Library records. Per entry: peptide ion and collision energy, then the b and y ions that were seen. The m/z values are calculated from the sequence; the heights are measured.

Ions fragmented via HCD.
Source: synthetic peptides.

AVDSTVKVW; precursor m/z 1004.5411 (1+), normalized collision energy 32
171.113(13) b(2)
205.097(6) y(1)
286.140(30) b(3)
304.166(13) y(2)
373.172(9) b(4)
432.261(50) y(3)
474.219(40) b(5)
531.329(6) y(4)
573.288(23) b(6)
701.383(15) b(7)
800.451(100) b(8)

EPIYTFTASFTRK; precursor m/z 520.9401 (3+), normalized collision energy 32
147.113(3) y(1)
276.169(5) y(4)++
303.214(4) y(2)
319.685(8) y(5)++
355.203(10) y(6)++
404.262(17) y(3)
405.727(28) y(7)++
479.261(55) y(8)++
503.250(2) b(4)
529.785(89) y(9)++
551.330(28) y(4)
604.298(3) b(5)
611.317(100) y(10)++
638.362(78) y(5)
667.859(28) y(11)++
709.399(81) y(6)
810.447(92) y(7)
957.515(43) y(8)
1058.563(24) y(9)
1221.626(3) y(10)

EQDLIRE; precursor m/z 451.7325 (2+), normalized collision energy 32
148.060(4) y(1)
258.108(3) b(2)
304.162(61) y(2)
373.135(1) b(3)
378.206(8) b(6)++
417.246(67) y(3)
530.330(44) y(4)
645.357(100) y(5)
773.415(4) y(6)